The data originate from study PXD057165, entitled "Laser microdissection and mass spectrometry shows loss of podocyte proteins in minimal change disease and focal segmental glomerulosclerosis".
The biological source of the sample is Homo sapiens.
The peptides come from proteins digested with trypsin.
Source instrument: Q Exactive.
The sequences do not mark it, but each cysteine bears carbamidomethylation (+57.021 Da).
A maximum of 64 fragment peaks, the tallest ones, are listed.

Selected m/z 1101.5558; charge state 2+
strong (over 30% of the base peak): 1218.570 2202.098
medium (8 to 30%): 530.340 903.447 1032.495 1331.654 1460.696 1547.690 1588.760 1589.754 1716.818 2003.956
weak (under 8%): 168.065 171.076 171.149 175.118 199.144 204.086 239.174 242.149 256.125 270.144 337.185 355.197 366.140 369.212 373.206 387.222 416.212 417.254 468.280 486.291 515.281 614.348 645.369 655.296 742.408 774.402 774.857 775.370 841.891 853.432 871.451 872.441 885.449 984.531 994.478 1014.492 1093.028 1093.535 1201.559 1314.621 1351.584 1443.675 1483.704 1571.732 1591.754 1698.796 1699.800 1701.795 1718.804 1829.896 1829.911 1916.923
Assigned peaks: y(3) = 417.254, y(4) = 530.340, y(5) = 645.369, y(6) = 774.402, y(7) = 903.447, y(8) = 1032.495, y(9) = 1218.570, y(10) = 1331.654, y(11) = 1460.696, y(12) = 1588.760, y(13) = 1716.818, y(14) = 1829.896, y(15) = 1916.923, y(16) = 2003.956, b(2) = 199.144, b(4) = 373.206, b(5) = 486.291, b(6) = 614.348, b(7) = 742.408, b(8) = 871.451, b(9) = 984.531, y(7)-H2O = 885.449, y(8)-H2O = 1014.492, y(9)-NH3 = 1201.559, y(10)-NH3 = 1314.621, y(11)-NH3 = 1443.675, y(12)-NH3 = 1571.732, y(13)-H2O = 1698.796, y(13)-NH3 = 1699.800, b(4)-H2O = 355.197, b(5)-H2O = 468.280, b(8)-H2O = 853.432, a(2) = 171.149, parent-NH3++ = 1093.028, parent = 2202.098, int(LQ) = 242.149, int(VSSL) = 387.222, int(SSLQ) = 416.212, parent-NH3++ M+1 = 1093.535, y(12) M+1 = 1589.754
Proposed peptide: VVSSLQQEIWEEEDLNRK (secure)
Mods: none | Chemical formula: C95H152N26O34 | Calculated monoisotopic mass: 2201.0964 Da | Intensity explained: 85% | Bond coverage: 14 of 17 | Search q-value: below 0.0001 | Source protein: Nestin (NES, P48681) | Species: Homo sapiens | Precursor neutral mass: 2201.097 Da